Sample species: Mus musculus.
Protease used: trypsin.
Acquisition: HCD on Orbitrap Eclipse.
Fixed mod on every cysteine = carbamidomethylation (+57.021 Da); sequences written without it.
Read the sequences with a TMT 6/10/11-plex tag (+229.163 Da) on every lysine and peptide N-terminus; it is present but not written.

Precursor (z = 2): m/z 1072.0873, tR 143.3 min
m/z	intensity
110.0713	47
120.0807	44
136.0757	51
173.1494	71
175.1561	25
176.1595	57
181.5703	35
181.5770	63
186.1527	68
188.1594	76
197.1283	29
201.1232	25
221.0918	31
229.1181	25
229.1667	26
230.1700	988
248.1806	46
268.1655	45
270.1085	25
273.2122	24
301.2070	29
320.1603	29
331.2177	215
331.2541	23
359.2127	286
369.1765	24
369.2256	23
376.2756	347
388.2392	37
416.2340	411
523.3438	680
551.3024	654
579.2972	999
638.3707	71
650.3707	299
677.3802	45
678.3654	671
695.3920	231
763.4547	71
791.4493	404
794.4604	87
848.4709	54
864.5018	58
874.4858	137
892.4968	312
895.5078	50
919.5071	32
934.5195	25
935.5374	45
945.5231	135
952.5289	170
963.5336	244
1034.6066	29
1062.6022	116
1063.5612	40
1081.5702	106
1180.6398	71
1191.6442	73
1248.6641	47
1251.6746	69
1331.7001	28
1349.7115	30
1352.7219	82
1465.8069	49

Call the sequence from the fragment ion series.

The precursor is at m/z 1072.0873, its charge is 2+, and its neutral mass is 2142.160 Da.

Here is the y series, read from the C-terminus and starting from water plus a proton (19.018):
y1 376.2756: +357.2578 = K(+229.16)
y2 523.3438: +147.0682 = F
y3 638.3707: +115.0269 = D
y4 695.3920: +57.0213 = G
y5 794.4604: +99.0684 = V
y6 895.5078: +101.0474 = T
y7 952.5289: +57.0211 = G
y8 1081.5702: +129.0413 = E
y9 1180.6398: +99.0696 = V
y10 1251.6746: +71.0348 = A
y11 1352.7219: +101.0473 = T
y12 1465.8069: +113.0850 = L/I
The gap from the last y ion to the whole peptide (MH+) is 677.36, which corresponds to a gap (residues unknown)

b ladder as read from the N-terminus, with a proton (1.007) as the base:
b1 359.2127: +358.2054 = E with the terminal +229.16
b2 416.2340: +57.0213 = G
b3 579.2972: +163.0632 = Y
b4 678.3654: +99.0682 = V
b5 791.4493: +113.0839 = L/I
b6 892.4968: +101.0475 = T
b7 963.5336: +71.0368 = A
b8 1062.6022: +99.0686 = V
b9 1191.6442: +129.0420 = E
b10 1248.6641: +57.0199 = G
b11 1349.7115: +101.0474 = T

The matching peptide is EGYVLTAVEGTVGDFK; 2142.161 Da is its calculated mass. Caveat: nothing in these steps tells L from I.

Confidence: 99%
What each peak is:
immonium F	120.0807
immonium Y	136.0757
TV internal	201.1232
GY internal	221.0918
VE internal	229.1181
whole tag	230.1700
GYV internal	320.1603
a1+	331.2177
b1+	359.2127
y1+	376.2756
a2+	388.2392
b2+	416.2340
y2+	523.3438
a3+	551.3024
b3+	579.2972
y3+	638.3707
a4+	650.3707
y4-H2O+	677.3802
b4+	678.3654
y4+	695.3920
a5+	763.4547
b5+	791.4493
y5+	794.4604
a6+	864.5018
b6-H2O+	874.4858
b6+	892.4968
y6+	895.5078
y7-H2O+	934.5195
a7+	935.5374
b7-H2O+	945.5231
y7+	952.5289
b7+	963.5336
a8+	1034.6066
b8+	1062.6022
y8+	1081.5702
y9+	1180.6398
b9+	1191.6442
b10+	1248.6641
y10+	1251.6746
b11-H2O+	1331.7001
b11+	1349.7115
y11+	1352.7219
y12+	1465.8069